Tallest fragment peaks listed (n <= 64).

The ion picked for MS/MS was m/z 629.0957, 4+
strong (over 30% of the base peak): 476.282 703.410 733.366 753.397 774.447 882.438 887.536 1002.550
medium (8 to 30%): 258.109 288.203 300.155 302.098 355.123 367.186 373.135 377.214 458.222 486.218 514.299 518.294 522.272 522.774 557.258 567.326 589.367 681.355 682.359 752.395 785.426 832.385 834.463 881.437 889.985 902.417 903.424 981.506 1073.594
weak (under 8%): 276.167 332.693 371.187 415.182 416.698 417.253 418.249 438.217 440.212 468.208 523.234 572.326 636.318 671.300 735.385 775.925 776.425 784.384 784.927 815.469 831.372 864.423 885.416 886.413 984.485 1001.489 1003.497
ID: KAPAAQPAPGVRPEPTVVPLSSM(+57.02)R
Match probability: 0.35
Explained peaks:
ion	m/z
y16++	889.985
b6+	567.326
b7++	332.693
b16++	784.927
b17++	834.463
b16-H2O++	775.925
b16-NH3++	776.425
b16++ iso1	785.426

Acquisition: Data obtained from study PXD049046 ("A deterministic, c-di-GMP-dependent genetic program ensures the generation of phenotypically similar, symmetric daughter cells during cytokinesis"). In terms of species, the sample is from Myxococcus xanthus. Sample conditions: material: cells; treatment: biotin 100 µM and cephalexin 35 µg/ml; time: 4 h; medium: 1% CTT liquid medium; extract: streptavidin enrichment of biotinylated proteins, on-bead tryptic digest. Digestion was done with trypsin. The peptide ions were fragmented by HCD; the mass spectrometer was Orbitrap Exploris 480.